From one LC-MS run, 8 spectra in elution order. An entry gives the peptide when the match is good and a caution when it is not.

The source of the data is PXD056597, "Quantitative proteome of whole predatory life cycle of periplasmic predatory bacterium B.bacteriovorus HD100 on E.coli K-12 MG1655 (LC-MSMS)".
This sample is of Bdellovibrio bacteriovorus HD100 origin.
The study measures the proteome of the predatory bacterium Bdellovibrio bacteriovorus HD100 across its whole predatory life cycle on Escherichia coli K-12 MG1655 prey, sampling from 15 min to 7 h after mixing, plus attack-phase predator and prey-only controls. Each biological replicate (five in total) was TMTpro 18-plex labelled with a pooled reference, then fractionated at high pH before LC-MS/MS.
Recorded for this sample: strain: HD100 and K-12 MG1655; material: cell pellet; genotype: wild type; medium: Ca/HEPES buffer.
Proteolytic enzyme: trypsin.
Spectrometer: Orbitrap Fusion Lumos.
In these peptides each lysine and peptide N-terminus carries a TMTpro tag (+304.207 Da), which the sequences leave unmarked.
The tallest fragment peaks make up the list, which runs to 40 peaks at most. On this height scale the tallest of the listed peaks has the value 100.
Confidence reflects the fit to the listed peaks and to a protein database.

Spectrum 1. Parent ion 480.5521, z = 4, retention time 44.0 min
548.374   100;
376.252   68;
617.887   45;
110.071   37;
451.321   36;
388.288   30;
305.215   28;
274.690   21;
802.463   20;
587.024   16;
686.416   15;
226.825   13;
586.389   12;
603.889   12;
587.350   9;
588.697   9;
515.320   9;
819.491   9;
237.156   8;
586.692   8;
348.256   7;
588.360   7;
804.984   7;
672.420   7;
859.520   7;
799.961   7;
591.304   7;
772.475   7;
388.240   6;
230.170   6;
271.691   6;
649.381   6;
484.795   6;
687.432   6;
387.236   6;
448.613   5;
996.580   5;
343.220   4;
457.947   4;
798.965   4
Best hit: APLTDKHPK (prob. 99%)
Chemical formula: C69[13C]21H150N16[15N]6O22 | Calculated monoisotopic mass: 1918.1822 Da | Matched intensity: 70%
Peaks accounted for:
110.071 immonium H
274.690 y(2) 2+
305.215 tag ion
343.220 y(3) 2+
348.256 a(1)
376.252 b(1)
451.321 y(1)
457.947 b(7) 3+
515.320 y(8) 3+
548.374 y(2)
586.389 b(3)
617.887 b(6) 2+
649.381 TDK internal
686.416 b(7) 2+
687.432 b(4)
772.475 y(8) 2+
802.463 b(5)
859.520 PLTDK internal
996.580 PLTDKH internal

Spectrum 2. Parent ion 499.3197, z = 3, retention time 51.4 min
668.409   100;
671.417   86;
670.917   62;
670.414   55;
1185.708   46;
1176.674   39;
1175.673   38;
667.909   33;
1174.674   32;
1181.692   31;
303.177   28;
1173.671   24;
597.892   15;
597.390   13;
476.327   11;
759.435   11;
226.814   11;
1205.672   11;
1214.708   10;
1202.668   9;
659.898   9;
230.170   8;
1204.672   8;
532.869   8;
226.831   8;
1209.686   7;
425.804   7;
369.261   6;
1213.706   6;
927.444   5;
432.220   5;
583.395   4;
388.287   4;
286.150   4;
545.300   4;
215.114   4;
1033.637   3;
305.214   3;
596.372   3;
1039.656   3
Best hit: KLTLEAGR (prob. 90%)
Chemical formula: C54[13C]14H120N14[15N]4O18 | Calculated monoisotopic mass: 1494.9379 Da | Matched intensity: 15%
Peaks accounted for:
215.114 y(2)-NH3
286.150 y(3)-NH3
303.177 y(3)
305.214 tag ion
369.261 b(1) 2+
425.804 b(2) 2+
432.220 y(4)
476.327 b(3) 2+
532.869 b(4) 2+
545.300 y(5)
597.390 b(5) 2+
597.892 b(5) 2+ 13C
759.435 y(7)

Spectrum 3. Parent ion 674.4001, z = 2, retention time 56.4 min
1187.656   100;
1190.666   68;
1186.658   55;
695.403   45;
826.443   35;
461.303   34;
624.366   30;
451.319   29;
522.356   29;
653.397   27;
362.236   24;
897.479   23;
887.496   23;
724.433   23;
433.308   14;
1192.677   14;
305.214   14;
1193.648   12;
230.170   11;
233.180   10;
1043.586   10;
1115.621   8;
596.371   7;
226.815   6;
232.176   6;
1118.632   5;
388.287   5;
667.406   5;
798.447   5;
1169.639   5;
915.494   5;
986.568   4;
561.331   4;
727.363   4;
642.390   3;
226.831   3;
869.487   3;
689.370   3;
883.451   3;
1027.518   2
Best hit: GVYAMAK (prob. 99%)
Chemical formula: C49[13C]14H104N10[15N]4O15S | Calculated monoisotopic mass: 1346.7877 Da | Matched intensity: 52%
Peaks accounted for:
305.214 tag ion
362.236 b(1)
433.308 a(2)
451.319 y(1)
461.303 b(2)
522.356 y(2)
596.371 a(3)
624.366 b(3)
653.397 y(3)
667.406 a(4)
695.403 b(4)
724.433 y(4)
798.447 a(5)
826.443 b(5)
869.487 a(6)
887.496 y(5)
897.479 b(6)
986.568 y(6)

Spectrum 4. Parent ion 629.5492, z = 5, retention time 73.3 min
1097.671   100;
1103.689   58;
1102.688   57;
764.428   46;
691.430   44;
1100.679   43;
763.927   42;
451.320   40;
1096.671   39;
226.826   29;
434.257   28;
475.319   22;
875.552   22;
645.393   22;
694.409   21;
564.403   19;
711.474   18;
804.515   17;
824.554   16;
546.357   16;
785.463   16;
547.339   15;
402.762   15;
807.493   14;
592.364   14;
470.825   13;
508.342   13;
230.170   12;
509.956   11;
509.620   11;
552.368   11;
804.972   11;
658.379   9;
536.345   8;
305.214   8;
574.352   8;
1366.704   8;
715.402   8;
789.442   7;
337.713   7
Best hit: GIAQDAGGM(+15.99)GLMIAFTPHDGKK (prob. 55%) or GIAQDAGGMGLM(+15.99)IAFTPHDGKK (prob. 35%)
These differ only in where the modification sits.
Peaks accounted for, taking the likeliest candidate:
305.214 tag ion
451.320 y(1)
470.825 y(3) 2+
475.319 b(2)
546.357 b(3)
645.393 y(6) 2+
789.442 b(5)
804.972 y(9) 2+

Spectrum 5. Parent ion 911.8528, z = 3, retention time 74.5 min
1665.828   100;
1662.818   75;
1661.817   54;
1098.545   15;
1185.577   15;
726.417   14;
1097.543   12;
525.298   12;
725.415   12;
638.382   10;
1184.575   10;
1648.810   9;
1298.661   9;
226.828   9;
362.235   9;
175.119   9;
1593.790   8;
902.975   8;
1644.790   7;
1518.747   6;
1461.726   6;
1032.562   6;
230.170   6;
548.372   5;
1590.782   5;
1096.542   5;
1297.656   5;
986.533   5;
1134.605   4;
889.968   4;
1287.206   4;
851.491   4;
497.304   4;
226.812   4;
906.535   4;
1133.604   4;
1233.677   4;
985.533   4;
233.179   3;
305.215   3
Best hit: NFQLVSEFKPSGDQPK (prob. 60%)
Peaks accounted for:
305.215 tag ion
548.372 y(2)
851.491 b(9) 2+
906.535 b(5)
1032.562 y(7)
1133.604 b(15)-NH3 2+
Looks chimeric with: GYLSPYFVTNAER/2 at m/z 910.98, with y(1) 175.119, b(2) 525.298, b(3) 638.382, b(4) 725.415, b(6) 985.533, y(9) 1096.542

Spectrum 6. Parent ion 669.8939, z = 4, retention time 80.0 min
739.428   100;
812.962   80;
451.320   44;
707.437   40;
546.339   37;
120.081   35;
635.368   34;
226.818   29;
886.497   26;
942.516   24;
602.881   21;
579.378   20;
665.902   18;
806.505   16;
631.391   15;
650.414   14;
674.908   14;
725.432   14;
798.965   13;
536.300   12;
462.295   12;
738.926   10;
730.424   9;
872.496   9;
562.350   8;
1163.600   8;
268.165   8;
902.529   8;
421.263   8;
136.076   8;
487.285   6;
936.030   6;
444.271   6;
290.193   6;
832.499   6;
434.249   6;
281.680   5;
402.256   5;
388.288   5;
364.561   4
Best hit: DKAPALGSEFFVVGAQK (prob. 99%)
Chemical formula: C105[13C]21H201N23[15N]6O33 | Calculated monoisotopic mass: 2675.5468 Da | Matched intensity: 70%
Peaks accounted for:
120.081 immonium F
281.680 y(2)-NH3 2+
290.193 y(2) 2+
451.320 y(1)
462.295 b(3) 2+
546.339 b(5) 2+
562.350 y(2)-NH3
579.378 y(2)
602.881 b(6) 2+
631.391 b(7) 2+
650.414 y(3)
665.902 b(8)-H2O 2+
674.908 b(8) 2+
707.437 y(4)
730.424 b(9)-H2O 2+
739.428 b(9) 2+
806.505 y(5)
812.962 b(10) 2+
886.497 b(11) 2+
936.030 b(12) 2+
Looks chimeric with: GSSVPIGYPVWNTGLR/3 at m/z 669.70, with b(3) 536.300, b(4) 635.368, b(7) 902.529, y(8) 942.516

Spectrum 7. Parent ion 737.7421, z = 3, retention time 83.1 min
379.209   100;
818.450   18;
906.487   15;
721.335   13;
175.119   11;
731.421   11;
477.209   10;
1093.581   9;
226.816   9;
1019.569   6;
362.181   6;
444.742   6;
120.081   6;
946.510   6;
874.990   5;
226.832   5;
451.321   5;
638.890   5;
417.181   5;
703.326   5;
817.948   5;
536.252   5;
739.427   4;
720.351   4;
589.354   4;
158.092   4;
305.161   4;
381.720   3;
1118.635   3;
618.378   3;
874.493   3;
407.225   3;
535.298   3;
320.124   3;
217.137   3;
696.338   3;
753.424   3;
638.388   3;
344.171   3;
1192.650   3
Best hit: ELAGSSGLVFQSPVFVNR (prob. 99%)
Chemical formula: C94[13C]7H160N24[15N]2O29 | Calculated monoisotopic mass: 2210.2020 Da | Matched intensity: 30%
Peaks accounted for:
120.081 immonium F
158.092 y(1)-NH3
175.119 y(1)
535.298 y(4)
618.378 b(3)
731.421 y(6)
818.450 y(7)
906.487 b(7)
946.510 y(8)
1019.569 b(8)
1093.581 y(9)
1118.635 b(9)
1192.650 y(10)

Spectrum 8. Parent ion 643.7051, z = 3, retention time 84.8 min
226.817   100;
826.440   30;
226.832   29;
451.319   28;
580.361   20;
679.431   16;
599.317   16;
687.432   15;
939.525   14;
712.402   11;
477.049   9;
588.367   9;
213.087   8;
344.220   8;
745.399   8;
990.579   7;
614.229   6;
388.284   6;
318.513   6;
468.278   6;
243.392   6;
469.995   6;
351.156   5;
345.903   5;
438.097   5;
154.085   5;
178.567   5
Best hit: YMLNLPDVVEK (prob. 99%)
Chemical formula: C76[13C]14H147N15[15N]4O24S | Calculated monoisotopic mass: 1928.0938 Da | Matched intensity: 38%
Peaks accounted for:
451.319 y(1)
468.278 b(1)
580.361 y(2)
599.317 b(2)
679.431 y(3)
712.402 b(3)
826.440 b(4)
939.525 b(5)
990.579 y(6)